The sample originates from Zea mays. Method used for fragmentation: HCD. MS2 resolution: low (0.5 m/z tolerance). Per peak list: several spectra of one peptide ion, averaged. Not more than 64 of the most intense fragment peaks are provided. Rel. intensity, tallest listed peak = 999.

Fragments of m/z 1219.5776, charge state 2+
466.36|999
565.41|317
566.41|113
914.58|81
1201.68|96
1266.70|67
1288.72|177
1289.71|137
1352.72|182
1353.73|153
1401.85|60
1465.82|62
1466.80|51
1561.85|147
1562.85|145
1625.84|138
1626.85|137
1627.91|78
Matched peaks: 466.36 (y4), 565.41 (y5 +V), 914.58 (y8 +AYD), 1352.72 (y12), 1465.82 (y13 +I), 1625.84 (y14 +C[+57.0215]), 566.41 (y5 13C), 1353.73 (y12 13C), 1466.80 (y13 13C), 1626.85 (y14 13C)
What it could be:
1. LEQGGQTVC[+57.0215]ISGFM[+15.9949]AYDVPPPR (90%)
Formula: C106H164N28O34S2; Monoisotopic mass: 2437.1406 Da; Backbone bonds with an ion: 6 of 21; Residues whose order the peaks leave open: L1-V8, S11-M14, A15-D17, P19-R22